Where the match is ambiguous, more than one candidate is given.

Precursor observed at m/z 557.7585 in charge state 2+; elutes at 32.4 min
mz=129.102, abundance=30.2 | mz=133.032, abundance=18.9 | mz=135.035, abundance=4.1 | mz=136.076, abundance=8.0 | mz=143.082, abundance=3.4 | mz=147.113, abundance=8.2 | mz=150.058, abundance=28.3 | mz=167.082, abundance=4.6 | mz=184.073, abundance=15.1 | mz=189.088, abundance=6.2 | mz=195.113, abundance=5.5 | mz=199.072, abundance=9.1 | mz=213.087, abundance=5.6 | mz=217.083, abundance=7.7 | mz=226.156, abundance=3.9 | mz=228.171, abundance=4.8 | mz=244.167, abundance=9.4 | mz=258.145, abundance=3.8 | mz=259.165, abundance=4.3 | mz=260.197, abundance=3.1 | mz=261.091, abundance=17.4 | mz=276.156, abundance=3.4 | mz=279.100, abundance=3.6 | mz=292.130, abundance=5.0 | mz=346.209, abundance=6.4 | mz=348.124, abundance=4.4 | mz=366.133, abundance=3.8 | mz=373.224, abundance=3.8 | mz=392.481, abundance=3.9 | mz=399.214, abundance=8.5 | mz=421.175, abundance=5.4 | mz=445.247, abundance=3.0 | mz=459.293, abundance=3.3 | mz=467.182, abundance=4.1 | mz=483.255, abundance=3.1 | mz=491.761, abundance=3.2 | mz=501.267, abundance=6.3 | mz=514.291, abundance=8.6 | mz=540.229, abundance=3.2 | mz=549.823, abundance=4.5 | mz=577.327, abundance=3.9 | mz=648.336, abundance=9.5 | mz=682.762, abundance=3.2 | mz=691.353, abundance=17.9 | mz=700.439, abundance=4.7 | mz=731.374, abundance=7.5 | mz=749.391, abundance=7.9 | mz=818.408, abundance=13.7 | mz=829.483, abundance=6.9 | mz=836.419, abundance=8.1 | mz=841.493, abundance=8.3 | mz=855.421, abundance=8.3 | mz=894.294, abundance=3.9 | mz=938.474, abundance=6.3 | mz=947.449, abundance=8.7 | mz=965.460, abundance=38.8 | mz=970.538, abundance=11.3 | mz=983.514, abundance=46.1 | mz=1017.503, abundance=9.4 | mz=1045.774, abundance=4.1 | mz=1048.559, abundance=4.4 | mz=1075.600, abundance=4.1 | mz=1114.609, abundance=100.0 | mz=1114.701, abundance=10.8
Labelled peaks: immonium Y at 136.08, y1 at 150.06, b2 at 228.17, y2-H2O at 261.09, y2 at 279.10, y3-H2O at 348.12, y3 at 366.13, b3-H2O at 373.22, internal YQE at 421.18, y4 at 467.18, b5 at 648.34, b6-H2O at 731.37, b6 at 749.39, b7-H2O at 818.41, b7 at 836.42, b8-H2O at 947.45, b8 at 965.46
Interpretation: KVYQETSEM
Probability correct: 99%
Next best: none in contention
Calculated monoisotopic mass: 1113.5012 Da
Share of listed intensity explained: 28%
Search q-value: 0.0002
From protein: Myeloid leukemia factor 2 (MLF2, Q15773)
Position in protein: 119-127
Protein's organism: Homo sapiens
Residues whose order the peaks leave open: K1-V2, Y3-E5
Likely interfering peptide: ASQEQLIAQK [z=2] - y1 at 147.11, y3 at 346.21, y4 at 459.29, y6 at 700.44, y7 at 829.48

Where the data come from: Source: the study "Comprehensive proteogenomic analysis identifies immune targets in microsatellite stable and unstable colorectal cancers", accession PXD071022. Organism of origin: Homo sapiens. Conditions of this sample: material: primary tumor tissue (colon); clinical group: gastrointestinal stromal tumor; extract: HLA class I peptides (W6/32 immunoprecipitation). The experiment did not involve protease digestion of the sample. Spectrometer: Orbitrap Ascend.